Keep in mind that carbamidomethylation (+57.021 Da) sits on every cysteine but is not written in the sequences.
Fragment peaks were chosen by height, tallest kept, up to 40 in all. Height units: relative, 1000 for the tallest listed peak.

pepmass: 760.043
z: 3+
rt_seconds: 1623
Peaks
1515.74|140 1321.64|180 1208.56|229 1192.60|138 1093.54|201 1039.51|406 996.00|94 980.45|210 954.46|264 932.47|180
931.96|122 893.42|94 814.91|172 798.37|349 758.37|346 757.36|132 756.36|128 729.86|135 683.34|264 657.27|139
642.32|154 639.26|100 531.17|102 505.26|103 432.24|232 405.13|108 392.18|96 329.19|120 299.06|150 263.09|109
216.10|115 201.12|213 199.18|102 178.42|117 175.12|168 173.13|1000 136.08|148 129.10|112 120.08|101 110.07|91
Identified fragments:
ion	m/z
imm. H	110.07
imm. F	120.08
a2	173.13
y1	175.12
b2	201.12
int(SGA)	216.10
y3	392.18
y4	505.26
y5	642.32
y12²⁺	729.86
y6	756.36
y13²⁺	758.37
y14²⁺	814.91
y7	893.42
y16²⁺	931.96
y16²⁺ 13C	932.47
y8	980.45
y18²⁺	996.00
y19²⁺	1039.51
y9	1093.54
y10	1208.56
y11	1321.64
y13	1515.74
Rank 1: SISGASFIGHLDLSHNHLCGR
Confidence: very strong
Mods: only the fixed ones
Chemical formula: C97H152N32O30S
Matched intensity: 64%
Backbone bonds with an ion: 16 of 20
Precursor neutral mass: 2277.107 Da
Stretches of unproven order: S1-I2, G4-A5, S6-F7, C19-G20

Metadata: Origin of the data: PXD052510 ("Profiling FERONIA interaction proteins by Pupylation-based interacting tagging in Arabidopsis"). The analysed material came from Arabidopsis thaliana. The sample: strain: Col-0; extract: anti-FLAG immunoprecipitation of pupylated proteins. Digestion protease: trypsin. Spectra were recorded on Orbitrap Fusion Lumos using HCD fragmentation.